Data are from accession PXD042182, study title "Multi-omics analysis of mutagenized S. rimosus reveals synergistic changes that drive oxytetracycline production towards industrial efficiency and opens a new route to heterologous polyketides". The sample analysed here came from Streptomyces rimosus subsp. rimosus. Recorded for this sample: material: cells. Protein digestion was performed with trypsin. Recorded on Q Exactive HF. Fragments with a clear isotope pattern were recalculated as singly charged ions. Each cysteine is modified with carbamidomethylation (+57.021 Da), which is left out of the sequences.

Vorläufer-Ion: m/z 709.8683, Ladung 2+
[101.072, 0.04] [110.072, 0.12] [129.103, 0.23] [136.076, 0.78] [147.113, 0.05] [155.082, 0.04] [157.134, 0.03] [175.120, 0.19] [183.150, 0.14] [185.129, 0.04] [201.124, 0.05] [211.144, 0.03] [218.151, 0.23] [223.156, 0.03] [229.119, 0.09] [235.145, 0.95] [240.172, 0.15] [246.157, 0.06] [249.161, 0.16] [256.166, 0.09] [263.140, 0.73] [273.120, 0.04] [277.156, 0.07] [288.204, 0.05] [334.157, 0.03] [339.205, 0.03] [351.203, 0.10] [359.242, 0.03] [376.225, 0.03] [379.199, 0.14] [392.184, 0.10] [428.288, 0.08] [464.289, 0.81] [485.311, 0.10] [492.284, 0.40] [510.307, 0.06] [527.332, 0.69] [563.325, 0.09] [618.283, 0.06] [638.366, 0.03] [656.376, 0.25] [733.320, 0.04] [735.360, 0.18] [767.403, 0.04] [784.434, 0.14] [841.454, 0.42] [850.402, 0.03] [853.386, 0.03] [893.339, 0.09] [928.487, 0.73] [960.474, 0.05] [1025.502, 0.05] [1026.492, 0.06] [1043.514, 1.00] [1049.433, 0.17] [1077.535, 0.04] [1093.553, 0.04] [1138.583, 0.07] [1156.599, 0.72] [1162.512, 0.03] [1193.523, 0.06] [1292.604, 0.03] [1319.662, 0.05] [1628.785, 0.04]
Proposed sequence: VYLDSGQEPAALR, very strong, 99%
Modified residues: none
Share of listed intensity explained: 68%
Bonds covered: 11 of 12
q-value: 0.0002
Protein's organism: Streptomyces rimosus
Ion assignments:
m/z 1043.514: y10
m/z 235.145: a2
m/z 136.076: Y immonium
m/z 928.487: y9
m/z 263.140: b2
m/z 1156.599: y11
m/z 527.332: y5
m/z 841.454: y8
m/z 656.376: y6
m/z 175.120: y1
m/z 249.161: internal-YL-CO
m/z 784.434: y7
m/z 392.184: internal-YLD
m/z 229.119: internal-LD
m/z 256.166: internal-AAL
m/z 1138.583: y11-H2O
m/z 277.156: internal-YL
m/z 510.307: y5-NH3
m/z 1026.492: y10-NH3
m/z 1319.662: y12
m/z 1025.502: y10-H2O
m/z 201.124: internal-LD-CO
m/z 288.204: y2
m/z 273.120: internal-SGQ
m/z 767.403: y7-NH3
m/z 185.129: internal-AL
m/z 101.072: Q immonium
m/z 359.242: y3
m/z 157.134: internal-AL-CO
m/z 638.366: y6-H2O
m/z 376.225: b3